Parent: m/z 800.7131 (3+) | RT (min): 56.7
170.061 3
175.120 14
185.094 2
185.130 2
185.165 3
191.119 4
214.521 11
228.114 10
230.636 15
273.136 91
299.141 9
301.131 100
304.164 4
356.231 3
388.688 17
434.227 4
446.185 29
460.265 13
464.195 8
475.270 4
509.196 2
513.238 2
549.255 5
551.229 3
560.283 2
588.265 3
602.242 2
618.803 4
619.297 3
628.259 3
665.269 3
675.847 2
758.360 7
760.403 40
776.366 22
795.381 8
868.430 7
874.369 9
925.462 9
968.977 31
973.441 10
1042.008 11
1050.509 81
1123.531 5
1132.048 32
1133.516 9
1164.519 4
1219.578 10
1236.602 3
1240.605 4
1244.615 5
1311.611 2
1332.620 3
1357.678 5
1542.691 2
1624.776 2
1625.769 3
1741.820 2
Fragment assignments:
mz,ion
175.120,y1
230.636,y3 2+
273.136,a2
301.131,b2
304.164,y2
388.688,y6 2+
446.185,b3-H2O
460.265,y3
464.195,b3
551.229,b4
618.803,y10 2+
665.269,b5
758.360,y6-H2O
760.403,y13 2+
776.366,y6
868.430,y15 2+
874.369,y7-NH3
925.462,y16 2+
968.977,y17 2+
973.441,y8-NH3
1042.008,y18-NH3 2+
1050.509,y18 2+
1123.531,y19-NH3 2+
1132.048,y19 2+
1219.578,y10-NH3
1236.602,y10
1311.611,b11
1624.776,b14
1625.769,b14 iso1
Plausible peptides:
1. HYYSNTDGLIFVVDSNDRER - 0.99
PTMs: none; Formula: C104H154N30O36; Intensity explained: 83%; Protein match: ADP-ribosylation factor 1 (ARF1, Q7KQL3); Location: 80-99; Organism: Plasmodium falciparum; Precursor neutral mass: 2399.117 Da

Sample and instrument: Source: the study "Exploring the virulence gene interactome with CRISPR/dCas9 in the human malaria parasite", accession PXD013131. Sample organism: Plasmodium falciparum 3D7. Recorded for this sample: strain: 3D7. Protease used: trypsin. Which instrument and fragmentation? Q Exactive HF-X and HCD.